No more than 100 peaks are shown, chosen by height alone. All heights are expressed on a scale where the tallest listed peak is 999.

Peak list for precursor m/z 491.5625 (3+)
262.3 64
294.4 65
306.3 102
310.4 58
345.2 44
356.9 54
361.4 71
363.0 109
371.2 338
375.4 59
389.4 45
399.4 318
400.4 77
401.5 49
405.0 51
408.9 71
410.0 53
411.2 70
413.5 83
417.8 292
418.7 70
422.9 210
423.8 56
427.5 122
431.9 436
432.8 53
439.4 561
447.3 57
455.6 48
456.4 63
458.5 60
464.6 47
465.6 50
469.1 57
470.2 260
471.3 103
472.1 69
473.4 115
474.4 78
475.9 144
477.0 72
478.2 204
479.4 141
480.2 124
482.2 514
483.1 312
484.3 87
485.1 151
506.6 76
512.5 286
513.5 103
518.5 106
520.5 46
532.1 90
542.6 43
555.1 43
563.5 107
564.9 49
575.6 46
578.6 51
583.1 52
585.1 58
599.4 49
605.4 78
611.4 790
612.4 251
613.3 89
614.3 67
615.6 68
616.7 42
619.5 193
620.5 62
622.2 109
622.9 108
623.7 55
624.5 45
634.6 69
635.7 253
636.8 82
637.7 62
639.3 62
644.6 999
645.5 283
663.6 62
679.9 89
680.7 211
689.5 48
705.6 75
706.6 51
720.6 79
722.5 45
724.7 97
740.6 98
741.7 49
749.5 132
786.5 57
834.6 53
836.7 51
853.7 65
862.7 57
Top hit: DKM[Oxidation]GDWLEAYTK - almost certain
Chemical formula: C65H97N15O22S
Theoretical neutral mass: 1471.6653 Da
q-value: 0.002
Order taken from the database: D1-D5, Y10-K12
Peak identities: 611.4 [y5], 482.2 [y4], 431.9 [b7++], 612.4 [y5 isotope], 422.9 [b7-H2O++], 749.5 [b6], 363.0 [y6++], 563.5 [b5], 306.3 [y5++], 724.7 [y6], 532.1 [b9++], 411.2 [y3]

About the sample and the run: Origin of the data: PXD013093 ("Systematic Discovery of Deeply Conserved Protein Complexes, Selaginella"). Organism of origin: Selaginella moellendorffii. The sample: run type: fraction series; material: green tissue; extract: native protein extract, size exclusion chromatography; fraction: SEC fraction 20. The digestion used trypsin. The peptides were measured on Orbitrap Fusion Lumos. Fragment masses are of low resolution, good to about 0.5 m/z.